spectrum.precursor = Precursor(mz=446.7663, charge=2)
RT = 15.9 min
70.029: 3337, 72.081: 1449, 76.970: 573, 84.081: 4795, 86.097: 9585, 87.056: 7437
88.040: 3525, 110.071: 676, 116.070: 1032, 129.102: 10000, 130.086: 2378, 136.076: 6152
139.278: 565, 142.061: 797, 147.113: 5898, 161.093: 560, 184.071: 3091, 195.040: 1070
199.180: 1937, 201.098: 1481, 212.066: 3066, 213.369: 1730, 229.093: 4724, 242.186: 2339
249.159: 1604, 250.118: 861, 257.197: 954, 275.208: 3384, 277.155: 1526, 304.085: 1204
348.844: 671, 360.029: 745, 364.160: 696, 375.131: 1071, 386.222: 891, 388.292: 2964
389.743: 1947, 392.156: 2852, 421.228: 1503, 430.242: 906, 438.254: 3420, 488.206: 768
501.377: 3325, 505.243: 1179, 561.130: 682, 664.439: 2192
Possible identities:
- NNYLIKK [99%]
Modifications: none; Backbone bonds with an ion: 6 of 6; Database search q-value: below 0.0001; Neutral mass: 891.518 Da
Peaks accounted for: 84.081 (immonium K-NH3), 86.097 (immonium L/I), 87.056 (a1), 129.102 (y1-H2O), 130.086 (y1-NH3), 136.076 (immonium Y), 147.113 (y1), 201.098 (a2), 212.066 (b2-NH3), 229.093 (b2), 242.186 (int. IK), 249.159 (int. YL-CO), 257.197 (y2-H2O), 275.208 (y2), 277.155 (int. YL), 364.160 (a3), 375.131 (b3-NH3), 388.292 (y3), 389.743 (y6^2), 392.156 (b3), 438.254 (precursor-NH3^2), 501.377 (y4), 505.243 (b4), 664.439 (y5)

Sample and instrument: The sample was taken from Maribacter sp. MAR_2009_72. Recorded for this sample: strain: MAR_2009_72 (DSM 29384); material: cells; medium: HaHa_100V with 0.3 g/L casamino acids; treatment: galactose; dose: 2 g/L; time: harvest at OD600 0.25. Protease for the digest: trypsin. Tandem mass spectra were obtained on Q Exactive HF by means of HCD fragmentation.